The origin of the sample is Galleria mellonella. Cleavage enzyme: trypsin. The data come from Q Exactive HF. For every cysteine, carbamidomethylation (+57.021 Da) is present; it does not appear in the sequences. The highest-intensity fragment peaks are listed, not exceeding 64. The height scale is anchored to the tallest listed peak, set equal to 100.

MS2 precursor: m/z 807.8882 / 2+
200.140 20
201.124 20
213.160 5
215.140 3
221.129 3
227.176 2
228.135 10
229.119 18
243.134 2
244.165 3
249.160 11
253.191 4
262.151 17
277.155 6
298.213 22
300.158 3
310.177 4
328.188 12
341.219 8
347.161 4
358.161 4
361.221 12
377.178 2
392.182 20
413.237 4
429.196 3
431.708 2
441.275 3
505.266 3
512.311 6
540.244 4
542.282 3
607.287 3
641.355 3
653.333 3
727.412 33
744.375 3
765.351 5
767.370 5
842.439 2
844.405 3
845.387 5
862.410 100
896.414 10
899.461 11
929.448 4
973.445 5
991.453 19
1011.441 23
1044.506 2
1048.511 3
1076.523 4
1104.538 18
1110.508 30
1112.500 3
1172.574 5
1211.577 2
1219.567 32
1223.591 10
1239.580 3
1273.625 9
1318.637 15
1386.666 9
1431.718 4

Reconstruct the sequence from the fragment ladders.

From precursor m/z 807.8882 and charge 2+, the neutral mass comes to 1613.762 Da.

With water plus a proton (19.018) as the starting point, the y ladder from the C-terminus reads:
y2 262.151: +243.133 = a gap, perhaps D + K, or R + S
y3 377.178: +115.027 = D
y4 540.244: +163.066 = Y
y5 653.333: +113.089 = L/I
y6 767.370: +114.037 = N
y7 896.414: +129.044 = E
y8 1011.441: +115.027 = D
y9 1110.508: +99.067 = V
y10 1223.591: +113.083 = L/I
y11 1386.666: +163.075 = Y
Going from the last y ion to the whole peptide (MH+): 228.10 = a gap, perhaps D + L/I, or E + V, or M + P, or N + N

Beginning at a proton (1.007), read the b ions from the N-terminus:
b2 229.119: +228.112 = a gap, perhaps D + L/I, or E + V, or M + P
b3 392.182: +163.063 = Y
b4 505.266: +113.084 = L/I

So far the sequence reads [gap 228.112]YLVDENLYD[gap 243.133], with masses in place of the unread parts. L = Leu or Ile.

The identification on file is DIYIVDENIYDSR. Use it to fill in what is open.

228.112: DI, 228.111 by calculation
243.133: SR, 243.133 by calculation
Its calculated mass is 1613.757 Da, and the precursor gives 1613.762.

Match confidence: secure
Assigned peaks: 201.124 = a2; 229.119 = b2; 262.151 = y2; 328.188 = int(IVD); 377.178 = y3; 392.182 = b3; 505.266 = b4; 540.244 = y4; 653.333 = y5; 767.370 = y6; 896.414 = y7; 1011.441 = y8; 1110.508 = y9; 1223.591 = y10; 1386.666 = y11
Likely also present: AILVDLEPGTMDSVR, charge 2, m/z 808.43; its peaks: 298.213 = b3; 361.221 = y3; 512.311 = b5; 607.287 = y5; 862.410 = y8; 991.453 = y9; 1104.538 = y10; 1219.567 = y11; 1318.637 = y12; 1431.718 = y13